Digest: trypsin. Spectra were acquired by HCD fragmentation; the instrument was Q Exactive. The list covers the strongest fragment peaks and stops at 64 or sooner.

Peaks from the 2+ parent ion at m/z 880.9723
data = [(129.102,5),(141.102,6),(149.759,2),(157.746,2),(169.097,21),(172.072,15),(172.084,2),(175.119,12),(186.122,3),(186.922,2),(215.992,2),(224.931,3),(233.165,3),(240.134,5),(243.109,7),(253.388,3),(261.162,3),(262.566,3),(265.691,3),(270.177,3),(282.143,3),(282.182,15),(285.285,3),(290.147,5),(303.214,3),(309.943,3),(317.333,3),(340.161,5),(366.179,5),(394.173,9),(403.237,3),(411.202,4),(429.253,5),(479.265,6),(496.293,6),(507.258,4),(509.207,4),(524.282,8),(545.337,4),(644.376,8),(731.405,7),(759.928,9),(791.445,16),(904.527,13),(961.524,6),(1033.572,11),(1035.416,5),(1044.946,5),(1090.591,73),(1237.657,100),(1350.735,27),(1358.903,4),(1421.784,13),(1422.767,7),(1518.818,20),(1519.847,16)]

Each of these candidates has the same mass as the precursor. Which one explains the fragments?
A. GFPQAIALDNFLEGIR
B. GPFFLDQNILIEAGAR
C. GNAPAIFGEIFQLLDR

It's C: GNAPAIFGEIFQLLDR.

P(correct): 0.99
Matched peaks:
* 141.10 = internal AP-CO
* 169.10 = internal AP
* 172.07 = b2
* 175.12 = y1
* 233.17 = internal IF-CO
* 240.13 = internal APA
* 243.11 = b3
* 261.16 = internal IF
* 282.18 = internal PAI
* 290.15 = y2
* 340.16 = b4
* 394.17 = b5-NH3
* 403.24 = y3
* 411.20 = b5
* 429.25 = internal PAIF
* 496.29 = a6
* 507.26 = b6-NH3
* 524.28 = b6
* 644.38 = y5
* 759.93 = y13++
* 791.45 = y6
* 904.53 = y7
* 1033.57 = y8
* 1090.59 = y9
* 1237.66 = y10
* 1350.74 = y11
* 1421.78 = y12
* 1518.82 = y13